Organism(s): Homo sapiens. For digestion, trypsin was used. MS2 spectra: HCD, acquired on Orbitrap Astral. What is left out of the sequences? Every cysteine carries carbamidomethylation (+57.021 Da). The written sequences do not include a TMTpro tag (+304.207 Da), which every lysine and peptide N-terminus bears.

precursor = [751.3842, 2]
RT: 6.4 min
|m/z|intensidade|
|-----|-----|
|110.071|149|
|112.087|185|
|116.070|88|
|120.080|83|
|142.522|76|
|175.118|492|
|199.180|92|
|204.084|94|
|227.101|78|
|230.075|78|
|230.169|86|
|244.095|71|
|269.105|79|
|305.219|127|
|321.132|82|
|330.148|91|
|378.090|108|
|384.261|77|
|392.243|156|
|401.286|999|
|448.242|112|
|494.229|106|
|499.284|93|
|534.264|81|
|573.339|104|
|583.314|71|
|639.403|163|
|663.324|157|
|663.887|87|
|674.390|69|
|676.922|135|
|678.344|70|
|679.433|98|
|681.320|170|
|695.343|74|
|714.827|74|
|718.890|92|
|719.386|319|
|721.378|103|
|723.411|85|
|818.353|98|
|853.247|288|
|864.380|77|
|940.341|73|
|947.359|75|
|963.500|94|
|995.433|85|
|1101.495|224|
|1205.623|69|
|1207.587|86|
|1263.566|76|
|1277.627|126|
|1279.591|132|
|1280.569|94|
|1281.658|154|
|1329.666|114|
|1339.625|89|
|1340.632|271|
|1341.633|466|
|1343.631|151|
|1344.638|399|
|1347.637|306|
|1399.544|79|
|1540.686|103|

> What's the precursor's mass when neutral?
Take the m/z, subtract 1.00728, multiply what remains by 2, and you get 1500.754 Da.

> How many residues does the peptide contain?
10 residues in total.

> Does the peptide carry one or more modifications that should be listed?
Negative.

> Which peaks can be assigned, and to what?
175.118 = y1 +R, 401.286 = y3 +IL, 573.339 = y5 +GD, 674.390 = y6 +T, 392.243 = b1 +S, 681.320 = b3 +CE, 1101.495 = b7, 384.261 = y3-NH3, 499.284 = y4-NH3, 534.264 = b2-H2O, 112.087 = imm. R-NH3, 120.080 = imm. F

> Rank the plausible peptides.
SCEFTGDILR [confident]